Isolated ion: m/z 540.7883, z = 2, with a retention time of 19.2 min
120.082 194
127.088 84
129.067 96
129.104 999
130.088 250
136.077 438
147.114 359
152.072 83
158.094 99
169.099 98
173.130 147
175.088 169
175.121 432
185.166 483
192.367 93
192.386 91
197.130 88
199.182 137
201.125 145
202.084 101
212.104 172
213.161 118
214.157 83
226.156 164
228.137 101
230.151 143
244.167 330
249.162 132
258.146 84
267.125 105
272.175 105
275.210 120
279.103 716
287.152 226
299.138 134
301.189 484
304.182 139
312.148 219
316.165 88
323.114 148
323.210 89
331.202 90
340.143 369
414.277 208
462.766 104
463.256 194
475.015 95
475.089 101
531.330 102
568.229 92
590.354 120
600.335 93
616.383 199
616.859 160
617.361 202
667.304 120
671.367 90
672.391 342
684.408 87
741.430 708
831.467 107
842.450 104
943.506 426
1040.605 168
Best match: HW(+15.99)GGNVLGPK (confidence 0.90)
Elemental formula: C49H73N15O13
Theoretical neutral mass: 1079.5512 Da
Mass error: +10.0 ppm
Bond coverage: 8 of 9
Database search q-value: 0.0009
Neutral mass: 1079.562 Da
Residues whose order the peaks leave open: G4-N5
Assigned peaks: y1-H2O+ (129.104); y8+ (741.430); y3+ (301.189); y9+ (943.506); b2+ (340.143); y1+ (147.114); y2+ (244.167); y1-NH3+ (130.088); a2+ (312.148); y4+ (414.277); y2-H2O+ (226.156); b6+ (667.304); b5+ (568.229); y7+ (684.408)

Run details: In terms of species, the sample is from Homo sapiens. Recorded for this sample: strain: HEK293T; material: cells; genotype: stable expression of C-terminal SFB-tagged SLX4IP; treatment: untreated; extract: tandem affinity purification (streptavidin and S-protein beads). enzyme=trypsin. How were the spectra acquired? On Q Exactive, using HCD.